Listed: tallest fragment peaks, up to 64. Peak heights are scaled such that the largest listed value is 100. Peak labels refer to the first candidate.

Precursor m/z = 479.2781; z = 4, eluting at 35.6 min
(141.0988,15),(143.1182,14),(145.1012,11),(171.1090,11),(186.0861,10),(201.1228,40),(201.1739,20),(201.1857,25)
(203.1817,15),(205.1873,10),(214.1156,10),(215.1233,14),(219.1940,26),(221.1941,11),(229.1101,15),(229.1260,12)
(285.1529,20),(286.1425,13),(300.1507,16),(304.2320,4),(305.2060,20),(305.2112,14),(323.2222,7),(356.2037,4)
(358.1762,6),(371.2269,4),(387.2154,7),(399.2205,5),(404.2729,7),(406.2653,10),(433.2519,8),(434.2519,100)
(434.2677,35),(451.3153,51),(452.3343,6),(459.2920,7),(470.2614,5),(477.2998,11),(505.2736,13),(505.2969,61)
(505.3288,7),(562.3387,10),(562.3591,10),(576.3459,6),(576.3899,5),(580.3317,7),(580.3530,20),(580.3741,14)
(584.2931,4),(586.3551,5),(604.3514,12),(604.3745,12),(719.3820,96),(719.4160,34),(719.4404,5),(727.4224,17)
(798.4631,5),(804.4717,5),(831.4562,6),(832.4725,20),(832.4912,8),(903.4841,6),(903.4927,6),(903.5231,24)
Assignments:
mz,ion
451.3153,y1
580.3530,y2
727.4224,y3
798.4631,y4
434.2519,b1
505.2969,b2
604.3514,b3
719.3820,b4
832.4725,b5
903.5231,b6
562.3591,y2-H2O
586.3551,b3-H2O
406.2653,a1
477.2998,a2
804.4717,a5
186.0861,int NA
214.1156,int VN
285.1529,int AVN
300.1507,int DIA
399.2205,int AVDI
305.2112,whole tag
Possible sequences:
- (itraq8)-EAVDIAVNAFEK(itraq8), confident
Modifications: an iTRAQ 8-plex tag on the N-terminus and an iTRAQ 8-plex tag on K12
Formula: C72[13C]14H140N20[15N]2O26
Theoretical neutral mass: 1913.0720 Da
Precursor mass error: +5.9 ppm
Share of listed intensity explained: 50%
Cleavages seen: 10 of 11
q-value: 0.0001
Order not shown by the fragments: V7-N8

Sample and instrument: Source species: Arachis hypogaea. Digestion: trypsin. Data acquired on TripleTOF 5600.